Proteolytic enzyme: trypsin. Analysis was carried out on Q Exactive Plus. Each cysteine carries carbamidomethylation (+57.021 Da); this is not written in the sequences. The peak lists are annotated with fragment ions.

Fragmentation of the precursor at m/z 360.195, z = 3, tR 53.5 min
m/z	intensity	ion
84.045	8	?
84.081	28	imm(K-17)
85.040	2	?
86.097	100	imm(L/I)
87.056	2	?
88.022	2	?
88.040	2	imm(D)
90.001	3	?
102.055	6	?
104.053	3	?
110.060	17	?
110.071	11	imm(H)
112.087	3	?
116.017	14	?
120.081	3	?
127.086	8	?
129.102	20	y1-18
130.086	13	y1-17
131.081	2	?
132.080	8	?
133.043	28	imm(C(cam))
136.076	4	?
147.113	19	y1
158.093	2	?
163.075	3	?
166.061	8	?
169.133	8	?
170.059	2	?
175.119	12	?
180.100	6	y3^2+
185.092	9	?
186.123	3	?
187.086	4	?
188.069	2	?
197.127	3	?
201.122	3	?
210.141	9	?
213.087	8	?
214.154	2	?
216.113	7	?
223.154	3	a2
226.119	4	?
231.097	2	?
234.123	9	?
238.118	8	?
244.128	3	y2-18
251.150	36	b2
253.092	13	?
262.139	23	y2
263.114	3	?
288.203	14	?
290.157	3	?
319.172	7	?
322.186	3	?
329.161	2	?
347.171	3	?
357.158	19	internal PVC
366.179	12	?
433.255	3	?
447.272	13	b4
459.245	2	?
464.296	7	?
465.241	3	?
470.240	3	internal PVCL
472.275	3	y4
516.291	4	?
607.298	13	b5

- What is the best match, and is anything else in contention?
  IHPVCLPDK, 0.99